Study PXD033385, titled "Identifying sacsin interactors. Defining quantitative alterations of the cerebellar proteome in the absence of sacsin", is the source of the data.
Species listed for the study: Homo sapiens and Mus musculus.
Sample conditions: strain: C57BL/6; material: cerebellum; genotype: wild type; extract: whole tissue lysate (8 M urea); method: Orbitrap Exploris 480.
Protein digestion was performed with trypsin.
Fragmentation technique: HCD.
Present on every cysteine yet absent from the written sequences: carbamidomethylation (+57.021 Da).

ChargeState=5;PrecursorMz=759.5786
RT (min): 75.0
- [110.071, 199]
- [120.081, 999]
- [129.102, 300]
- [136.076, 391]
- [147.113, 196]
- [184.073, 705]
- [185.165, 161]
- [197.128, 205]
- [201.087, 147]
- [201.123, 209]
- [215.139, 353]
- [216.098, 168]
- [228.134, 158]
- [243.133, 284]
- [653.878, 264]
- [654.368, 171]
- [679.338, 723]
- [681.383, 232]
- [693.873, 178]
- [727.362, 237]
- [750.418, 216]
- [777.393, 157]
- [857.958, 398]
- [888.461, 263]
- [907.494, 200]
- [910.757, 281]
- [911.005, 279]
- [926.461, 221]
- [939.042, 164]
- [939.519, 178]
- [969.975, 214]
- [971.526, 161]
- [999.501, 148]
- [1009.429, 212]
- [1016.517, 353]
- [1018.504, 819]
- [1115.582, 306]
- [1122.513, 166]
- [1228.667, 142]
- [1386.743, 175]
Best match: EIAESSMFNLLEMDIEQVSQLSALVQAQLEYHK
Confidence: probable, 90%
Modifications: none
Formula: C166H265N41O56S2
Calculated monoisotopic mass: 3792.8590 Da
Intensity explained: 54%
Neutral mass: 3792.857 Da
Order not fixed by the main ion series: E1-I2, A3-N9, L11-E16, S19-Q20, S22-A23, A27-H32
Peak identities: imm. H at 110.07, imm. F at 120.08, y1-18 at 129.10, imm. Y at 136.08, y1 at 147.11, int AE at 201.09, int LS at 201.12, a2 at 215.14, int SQ at 216.10, int NL at 228.13, b2 at 243.13, y12(2+) at 693.87, y13(2+) at 750.42, y15(2+) at 857.96, y7 at 888.46, y16(2+) at 907.49, y17(2+) at 971.53, b9 at 1009.43, y8 at 1016.52, y9 at 1115.58, b10 at 1122.51, y10 at 1228.67, y12 at 1386.74